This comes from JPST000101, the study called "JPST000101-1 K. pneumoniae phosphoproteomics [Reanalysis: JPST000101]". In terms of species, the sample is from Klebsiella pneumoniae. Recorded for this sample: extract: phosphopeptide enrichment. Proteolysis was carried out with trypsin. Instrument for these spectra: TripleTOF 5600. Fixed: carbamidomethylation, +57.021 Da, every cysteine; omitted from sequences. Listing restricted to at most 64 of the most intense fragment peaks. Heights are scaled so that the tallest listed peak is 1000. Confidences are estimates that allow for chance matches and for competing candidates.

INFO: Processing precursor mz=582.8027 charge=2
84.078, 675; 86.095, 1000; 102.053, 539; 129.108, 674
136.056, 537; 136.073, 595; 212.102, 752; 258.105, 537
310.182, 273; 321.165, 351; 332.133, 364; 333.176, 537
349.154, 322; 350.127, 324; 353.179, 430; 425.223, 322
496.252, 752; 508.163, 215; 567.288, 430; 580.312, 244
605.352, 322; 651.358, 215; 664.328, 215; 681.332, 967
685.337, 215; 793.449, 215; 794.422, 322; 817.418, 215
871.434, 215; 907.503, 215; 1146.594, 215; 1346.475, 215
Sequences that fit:
#1 QELLNAYGEK | 0.90
Chemical formula: C51H81N13O18 | Calculated monoisotopic mass: 1163.5823 Da | Precursor error: +7.4 ppm | Backbone bonds with an ion: 6 of 9 | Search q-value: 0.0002 | Precursor neutral mass: 1163.591 Da
Peak labels:
mz,ion
86.095,imm. L/I
333.176,y3
349.154,int. NAY
496.252,y4
567.288,y5
580.312,b5-H2O
651.358,b6-H2O
681.332,y6
794.422,y7
871.434,b8-H2O
907.503,y8